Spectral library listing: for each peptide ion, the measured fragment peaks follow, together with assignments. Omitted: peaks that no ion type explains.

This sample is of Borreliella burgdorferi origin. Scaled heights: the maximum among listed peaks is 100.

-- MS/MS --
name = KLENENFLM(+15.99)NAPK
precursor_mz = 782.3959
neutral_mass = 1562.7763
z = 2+
Peak m/z,I,ion
101.108,9,a1
104.053,8,imm M
129.102,77,y1-H2O
147.113,16,y1
226.155,19,y2-H2O
242.187,12,b2
244.166,100,y2
315.204,17,y3
353.219,10,b3-H2O
371.230,15,b3
429.247,19,y4
512.285,16,y5-CH4SO
576.284,14,y5
597.291,7,y10^2
614.317,9,b5
625.368,10,y6-CH4SO
689.367,14,y6
728.361,11,b6
750.399,79,precursor-CH4SO^2
772.437,10,y7-CH4SO
773.887,16,precursor-NH3^2
836.437,13,y7
847.432,9,a7
875.428,22,b7
886.481,16,y8-CH4SO
950.479,20,y8
960.517,8,a8
971.488,8,b8-NH3
988.512,25,b8
1015.524,10,y9-CH4SO
1071.549,8,b9-CH4SO
1079.522,10,y9
1129.566,23,y10-CH4SO
1135.547,9,b9
1185.594,7,b10-CH4SO
1193.563,19,y10
1256.630,19,b11-CH4SO
1258.608,36,y11-CH4SO
1320.628,18,b11
1322.608,31,y11
1371.693,20,y12-CH4SO
1435.692,15,y12
Match confidence: 0.99

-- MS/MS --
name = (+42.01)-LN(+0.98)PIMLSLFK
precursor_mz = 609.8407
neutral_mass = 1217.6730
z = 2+
Peak m/z,I,ion
86.097,24,imm L/I
101.107,2,imm K
120.081,71,imm F
129.102,37,y1-H2O
130.086,33,y1-NH3
147.113,56,y1
173.129,3,internal LS-CO
201.123,2,internal LS
276.171,9,y2-H2O
277.155,3,y2-NH3
294.182,57,y2
407.266,4,y3
494.298,10,y4
584.305,4,a5
595.274,10,b5-NH3
600.837,2,precursor-H2O^2
607.384,3,y5
612.300,17,b5
697.390,7,a6
708.359,2,b6-NH3
725.385,22,b6
784.422,12,a7
794.406,35,b7-H2O
812.417,92,b7
897.506,100,a8
907.490,10,b8-H2O
925.501,97,b8
1044.574,45,a9
1072.569,45,b9
Match confidence: 0.90

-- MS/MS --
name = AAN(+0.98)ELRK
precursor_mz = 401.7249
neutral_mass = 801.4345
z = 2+
Peak m/z,I,ion
84.045,12,imm E-H2O
84.081,24,imm K-NH3
86.097,100,imm L/I
102.055,21,imm E
115.087,64,a2
129.103,49,y1-H2O
130.087,12,y1-NH3
143.082,20,b2
147.113,22,y1
264.169,9,y4-H2O^2
286.188,5,y2-NH3
303.215,13,y2
330.688,12,y5^2
393.213,8,precursor-NH3^2
416.299,27,y3
545.342,31,y4
642.359,5,y5-H2O
643.345,5,y5-NH3
660.369,87,y5
Match confidence: 0.99

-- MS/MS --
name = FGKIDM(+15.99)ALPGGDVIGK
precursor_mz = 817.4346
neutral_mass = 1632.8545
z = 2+
Peak m/z,I,ion
120.081,8,imm F
129.102,60,y1-H2O
130.086,6,y1-NH3
147.113,12,y1
186.124,21,y2-H2O
204.134,32,y2
317.219,17,y3
327.130,24,internal PGGD
333.193,14,b3
334.107,5,internal DM(+15.99)A
416.287,10,y4
418.282,4,a4
426.199,18,internal PGGDV
446.277,23,b4
447.191,8,internal IDM(+15.99)A
539.284,16,internal PGGDVI
561.304,11,b5
644.342,7,b6-CH4SO
645.354,6,y7
708.342,5,b6
715.383,14,b7-CH4SO
724.401,5,y8-H2O
742.411,100,y8
743.902,4,y15^2
751.382,3,a7
779.377,11,b7
785.436,10,precursor-CH4SO^2
828.463,21,b8-CH4SO
855.495,15,y9
864.467,7,a8
892.461,37,b8
926.531,9,y10
1009.569,6,y11-CH4SO
1073.566,8,y11
1124.595,14,y12-CH4SO
1154.582,4,b12-CH4SO
1188.594,12,y12
1218.584,14,b12
1237.680,8,y13-CH4SO
1253.654,6,b13-CH4SO
1301.678,6,y13
1317.651,13,b13
1430.737,6,b14
Match confidence: 0.99